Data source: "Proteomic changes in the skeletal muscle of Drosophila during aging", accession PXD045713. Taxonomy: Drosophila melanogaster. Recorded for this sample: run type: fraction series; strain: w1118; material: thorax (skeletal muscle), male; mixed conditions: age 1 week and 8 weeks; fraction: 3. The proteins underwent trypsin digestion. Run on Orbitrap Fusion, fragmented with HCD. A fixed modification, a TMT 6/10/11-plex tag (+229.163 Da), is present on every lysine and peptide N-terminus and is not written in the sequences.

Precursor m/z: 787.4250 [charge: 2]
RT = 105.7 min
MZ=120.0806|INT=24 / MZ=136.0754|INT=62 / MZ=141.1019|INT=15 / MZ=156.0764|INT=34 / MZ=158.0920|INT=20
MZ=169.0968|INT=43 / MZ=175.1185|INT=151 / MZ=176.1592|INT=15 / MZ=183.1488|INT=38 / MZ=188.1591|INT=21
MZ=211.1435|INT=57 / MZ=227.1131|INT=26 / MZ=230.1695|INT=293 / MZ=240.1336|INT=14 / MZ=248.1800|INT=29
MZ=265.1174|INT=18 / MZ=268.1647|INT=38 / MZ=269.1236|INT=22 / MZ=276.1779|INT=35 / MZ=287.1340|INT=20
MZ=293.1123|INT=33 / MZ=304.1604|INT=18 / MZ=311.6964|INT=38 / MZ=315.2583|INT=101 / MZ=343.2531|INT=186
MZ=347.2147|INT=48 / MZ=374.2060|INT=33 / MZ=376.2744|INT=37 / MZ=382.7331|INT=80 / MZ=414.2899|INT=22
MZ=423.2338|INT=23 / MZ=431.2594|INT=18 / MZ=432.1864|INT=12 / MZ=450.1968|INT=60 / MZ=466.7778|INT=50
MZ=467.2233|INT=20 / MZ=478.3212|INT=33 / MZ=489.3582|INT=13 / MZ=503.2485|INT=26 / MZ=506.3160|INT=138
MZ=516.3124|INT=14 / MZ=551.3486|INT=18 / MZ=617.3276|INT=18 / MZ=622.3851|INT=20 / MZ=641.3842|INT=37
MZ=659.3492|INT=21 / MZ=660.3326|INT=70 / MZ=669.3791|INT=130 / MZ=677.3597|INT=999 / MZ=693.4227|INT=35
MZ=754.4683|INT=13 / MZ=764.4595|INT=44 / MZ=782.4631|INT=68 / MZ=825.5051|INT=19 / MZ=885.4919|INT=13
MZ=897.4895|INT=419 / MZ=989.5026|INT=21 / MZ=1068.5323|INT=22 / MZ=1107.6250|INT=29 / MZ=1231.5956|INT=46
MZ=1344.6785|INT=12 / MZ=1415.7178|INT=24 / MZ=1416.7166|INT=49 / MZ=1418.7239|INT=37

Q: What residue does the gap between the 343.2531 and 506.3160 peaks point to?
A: The observed gap, 163.0629, agrees with the residue mass of tyrosine (Y), 163.0633.

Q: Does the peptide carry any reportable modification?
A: No.

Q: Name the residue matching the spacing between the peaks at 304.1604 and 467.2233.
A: The difference is 163.0629, which corresponds to tyrosine (Y), residue mass 163.0633.

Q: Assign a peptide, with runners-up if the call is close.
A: LYYLDPLYER (confidence 0.99)

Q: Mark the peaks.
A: [(136.08, "immonium Y"), (158.09, "y1-NH3"), (175.12, "y1"), (183.15, "internal PL-CO"), (211.14, "internal PL"), (230.17, "cleaved tag"), (265.12, "internal YE-CO"), (287.13, "y2-NH3"), (293.11, "internal YE"), (304.16, "y2"), (315.26, "a1"), (343.25, "b1"), (374.21, "internal PLY"), (450.20, "y3-NH3"), (467.22, "y3"), (478.32, "a2"), (503.25, "internal PLYE"), (506.32, "b2"), (641.38, "a3"), (659.35, "y5-H2O"), (660.33, "y5-NH3"), (669.38, "b3"), (677.36, "y5"), (754.47, "a4"), (764.46, "b4-H2O"), (782.46, "b4"), (897.49, "b5"), (1068.53, "y8"), (1107.63, "b7"), (1231.60, "y9")]

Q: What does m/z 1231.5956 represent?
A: That peak, m/z 1231.5956, is y9: the last 9 residues (YYLDPLYER), charge 1+.